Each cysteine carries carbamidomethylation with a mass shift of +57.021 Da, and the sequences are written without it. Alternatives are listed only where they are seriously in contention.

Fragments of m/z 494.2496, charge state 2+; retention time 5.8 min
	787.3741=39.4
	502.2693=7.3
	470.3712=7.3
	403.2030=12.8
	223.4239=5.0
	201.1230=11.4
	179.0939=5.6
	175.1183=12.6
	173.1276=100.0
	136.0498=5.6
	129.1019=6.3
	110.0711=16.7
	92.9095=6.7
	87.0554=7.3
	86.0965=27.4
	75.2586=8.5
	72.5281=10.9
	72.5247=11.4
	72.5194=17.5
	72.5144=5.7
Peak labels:
mz,ion
175.1183,y1 +R
403.2030,y3 +NN
502.2693,y4 +V
787.3741,y7 +GNN
201.1230,b2 +SI
173.1276,a2
86.0965,L/I immonium
87.0554,N immonium
Proposed sequence: SIGNNVNNR 99%
Mods: none
Chemical formula: C38H66N16O15
Mass error: -4.8 ppm
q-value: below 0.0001
Protein match: Type-2 restriction enzyme PaeR7I (paeR7IR, A0A0K2GCR1)
Protein positions: 107-115
Stretches of unproven order: S1-I2, G3-N5

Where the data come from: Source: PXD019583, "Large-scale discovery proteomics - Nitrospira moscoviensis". The sample originates from Nitrospira moscoviensis. The sample: run type: fraction series; strain: M-1; genome: NZ_CP011801.1; material: cells; medium: NOB mineral salts medium with nitrite; setting: membrane bioreactor, steady state; extract: soluble protein fraction, high pH reversed-phase fractionated; fraction: high pH fraction 8. Peptides were generated by digestion with trypsin. The instrument used was Q Exactive.